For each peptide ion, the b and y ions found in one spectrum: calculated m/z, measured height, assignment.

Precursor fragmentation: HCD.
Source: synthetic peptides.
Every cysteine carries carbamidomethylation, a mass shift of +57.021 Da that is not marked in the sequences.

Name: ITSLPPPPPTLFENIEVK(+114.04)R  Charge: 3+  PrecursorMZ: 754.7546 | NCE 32
827.45=100 y13++
778.93=77 y12++
875.98=73 y14++
924.50=59 y15++
645.37=26 y4
215.14=17 b2
872.49=14 y6
1556.84=12 y12
1653.90=12 y13
730.40=11 y11++
1459.79=11 y11
516.33=10 y3
1148.61=10 y8
302.17=9 b3
1001.54=9 y7
175.12=7 y1
758.45=7 y5
417.26=5 y2
415.26=3 b4
1362.74=3 y10
1261.69=2 y9

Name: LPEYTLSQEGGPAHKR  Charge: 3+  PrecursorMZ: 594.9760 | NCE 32
722.37=100 y13++
786.89=66 y14++
640.84=42 y12++
835.42=37 y15++
533.77=27 y10++
175.12=23 y1
590.32=21 y11++
851.45=21 y8
1066.54=19 y10
211.14=15 b2
361.71=15 y7++
608.36=15 y5
665.38=14 y6
440.27=12 y3
333.20=11 y6++
303.21=10 y2
304.68=8 y5++
340.19=8 b3
604.30=8 b5
979.51=8 y9
426.23=7 y8++
490.26=7 y9++
717.38=7 b6
511.31=4 y4
1179.62=4 y11
804.41=3 b7

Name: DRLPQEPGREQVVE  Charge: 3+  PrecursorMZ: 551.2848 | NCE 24
703.36=100 b12++
752.90=65 b13++
148.06=35 y1
653.83=30 b11++
247.13=19 y2
457.24=11 y8++
370.19=8 b6++
739.37=8 b6
913.47=5 y8
305.67=3 b5++
610.33=3 b5

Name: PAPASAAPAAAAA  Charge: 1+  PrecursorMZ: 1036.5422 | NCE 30
495.26=100 b6
566.29=52 b7
266.15=38 b3
424.22=26 b5
169.10=13 b2
734.38=12 b9
663.35=11 b8
947.49=10 b12
337.19=8 b4

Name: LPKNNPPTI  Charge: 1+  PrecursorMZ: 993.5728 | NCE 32
427.26=100 y4
567.32=29 b5
664.38=12 b6
330.20=9 y3
880.49=9 y8
453.28=7 b4
783.44=6 y7
541.30=5 y5
339.24=4 b3
211.14=3 b2
862.48=3 b8
233.15=2 y2
655.34=2 y6

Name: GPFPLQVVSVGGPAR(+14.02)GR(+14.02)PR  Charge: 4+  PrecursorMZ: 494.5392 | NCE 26
558.67=100 y16+++
607.69=40 y17+++
569.33=26 y11++
155.08=21 b2
732.43=19 y14++
618.87=17 y12++
419.26=14 y7++
668.40=14 y13++
476.28=9 y9++
302.15=7 b3
526.32=7 y15+++
788.97=5 y15++
488.62=4 y14+++
525.82=4 y10++
412.91=3 y12+++
739.41=3 b7
379.89=2 y11+++
640.35=2 b6
445.94=1 y13+++
447.77=1 y8++

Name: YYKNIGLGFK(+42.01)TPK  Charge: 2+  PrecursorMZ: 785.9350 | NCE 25
889.51=100 y8
622.87=96 y11++
1116.64=75 y10
682.36=44 b5
719.41=34 y6
1002.60=33 y9
244.17=30 y2
569.27=25 b4
1327.70=21 b11
1244.74=17 y11
704.40=16 y12++
345.21=14 y3
327.13=13 b2
832.49=13 y7
852.46=13 b7
1226.66=13 b10
455.23=11 b3
739.38=7 b6
662.39=6 y5
515.32=5 y4
147.11=3 y1
664.36=3 b11++
1056.55=2 b9

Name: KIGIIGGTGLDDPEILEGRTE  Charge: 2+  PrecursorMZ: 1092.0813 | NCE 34
1043.54=100 y9
462.23=29 y4
412.29=18 b4
525.38=16 b5
1140.63=16 b12
704.36=15 y6
591.27=12 y5
1158.56=12 y10
817.44=10 y7
242.19=6 b2
299.21=6 b3
1025.60=6 b11
582.40=4 b6
740.47=4 b8
1273.59=4 y11
639.42=3 b7
1443.70=3 y13
249.11=2 y2
405.21=2 y3
797.49=2 b9
946.48=2 y8
1386.67=1 y12

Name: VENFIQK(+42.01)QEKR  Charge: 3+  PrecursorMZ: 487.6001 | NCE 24
616.84=100 y9++
681.36=53 y10++
229.12=21 b2
559.82=17 y8++
486.29=16 y7++
560.32=12 y4
429.74=6 y6++
858.48=6 y6
303.21=3 y2
343.16=3 b3
730.42=3 y5
971.56=3 y7
175.12=2 y1
365.71=2 y5++
490.23=1 b4